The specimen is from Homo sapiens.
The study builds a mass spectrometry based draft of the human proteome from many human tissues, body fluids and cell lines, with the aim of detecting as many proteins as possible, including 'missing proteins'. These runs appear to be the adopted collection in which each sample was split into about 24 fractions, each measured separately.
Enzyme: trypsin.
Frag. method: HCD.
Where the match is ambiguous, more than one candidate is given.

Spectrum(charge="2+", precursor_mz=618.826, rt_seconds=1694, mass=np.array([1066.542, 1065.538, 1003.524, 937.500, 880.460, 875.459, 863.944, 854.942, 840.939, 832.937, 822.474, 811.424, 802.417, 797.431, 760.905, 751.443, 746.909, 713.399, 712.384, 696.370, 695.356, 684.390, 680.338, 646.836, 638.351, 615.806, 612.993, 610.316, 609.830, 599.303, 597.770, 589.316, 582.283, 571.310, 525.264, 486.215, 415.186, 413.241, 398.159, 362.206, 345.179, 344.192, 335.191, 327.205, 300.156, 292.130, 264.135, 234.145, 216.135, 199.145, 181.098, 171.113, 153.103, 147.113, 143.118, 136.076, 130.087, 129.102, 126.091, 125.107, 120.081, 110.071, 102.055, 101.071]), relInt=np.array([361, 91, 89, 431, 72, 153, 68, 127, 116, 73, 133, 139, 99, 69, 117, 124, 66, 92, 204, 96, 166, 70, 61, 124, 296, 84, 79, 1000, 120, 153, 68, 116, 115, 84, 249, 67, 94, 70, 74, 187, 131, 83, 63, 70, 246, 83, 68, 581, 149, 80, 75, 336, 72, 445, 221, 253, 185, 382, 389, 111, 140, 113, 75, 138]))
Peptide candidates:
- (ac)-KEDALLYQSK | 99%
Modified residues: acetylation on the N-terminus | Monoisotopic mass: 1235.6398 Da | Explained intensity: 73% | Bond coverage: 9 of 9 | From protein: Emerin (EMD, P50402) | Residues: 79-88
Marked peaks:
147.113 → y_1
234.145 → y_2
362.206 → y_3
525.264 → y_4
638.351 → y_5
751.443 → y_6
822.474 → y_7
937.500 → y_8
1066.542 → y_9
171.113 → b_1
300.156 → b_2
415.186 → b_3
486.215 → b_4
599.303 → b_5
712.384 → b_6
875.459 → b_7
1003.524 → b_8
129.102 → y_1-H2O
130.087 → y_1-NH3
216.135 → y_2-H2O
344.192 → y_3-H2O
345.179 → y_3-NH3
398.159 → b_3-NH3
582.283 → b_5-NH3
695.356 → b_6-NH3
143.118 → a_1
571.310 → a_5
684.390 → a_6
609.830 → prec-H2O++
610.316 → prec-NH3++
264.135 → internal-YQ-CO
292.130 → internal-YQ
413.241 → internal-DALL
101.071 → imm(Q)
102.055 → imm(E)
136.076 → imm(Y)